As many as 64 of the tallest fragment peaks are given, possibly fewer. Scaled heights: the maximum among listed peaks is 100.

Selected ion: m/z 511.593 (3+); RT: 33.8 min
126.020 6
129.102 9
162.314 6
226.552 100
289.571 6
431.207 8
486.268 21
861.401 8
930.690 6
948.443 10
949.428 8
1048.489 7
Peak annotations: 129.102 is y1-H2O, 431.207 is y7 2+, 486.268 is b5, 861.401 is y7, 948.443 is y8
ID: SKGNVVSPDEMIEK (toss-up, 60%)

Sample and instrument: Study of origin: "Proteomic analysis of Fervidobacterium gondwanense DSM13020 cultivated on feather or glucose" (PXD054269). Species of origin: Fervidobacterium gondwanense DSM 13020. Experimental condition: strain: DSM 13020; genome: CP126501. Peptides were produced with trypsin as the protease. Source instrument: Orbitrap Exploris 480.